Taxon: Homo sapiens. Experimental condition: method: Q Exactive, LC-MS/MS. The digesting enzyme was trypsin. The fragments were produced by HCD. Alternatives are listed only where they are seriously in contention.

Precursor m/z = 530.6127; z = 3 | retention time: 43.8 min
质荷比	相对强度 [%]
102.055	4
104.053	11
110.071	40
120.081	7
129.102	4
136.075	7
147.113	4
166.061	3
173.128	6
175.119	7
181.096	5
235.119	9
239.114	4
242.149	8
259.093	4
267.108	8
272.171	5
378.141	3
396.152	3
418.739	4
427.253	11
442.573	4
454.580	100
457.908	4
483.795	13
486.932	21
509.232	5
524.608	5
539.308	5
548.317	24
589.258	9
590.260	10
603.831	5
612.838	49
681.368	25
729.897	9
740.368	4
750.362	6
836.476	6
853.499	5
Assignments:
102.055  imm. E
104.053  imm. M
110.071  imm. H
175.119  y_1
235.119  int PH
239.114  int HE-CO
242.149  int LQ
259.093  int EE
267.108  int HE
272.171  y_2
378.141  int HEE-H2O
396.152  int HEE
418.739  y_7-NH3^2
427.253  y_7^2
454.580  y_11^3
483.795  y_8^2
486.932  y_12^3
509.232  int HEEL
524.608  precursor-H2O^3
539.308  y_4-NH3
548.317  y_9^2
603.831  y_10-H2O^2
612.838  y_10^2
681.368  y_11^2
729.897  y_12^2
836.476  y_7-NH3
853.499  y_7
Match: MPHEELPSLQRPR (prob. 0.99)
Mods: none | Calculated monoisotopic mass: 1588.8144 Da | Share of listed intensity explained: 84% | Cleavages seen: 8 of 12 | Taxon: Homo sapiens | Observed mass: 1588.816 Da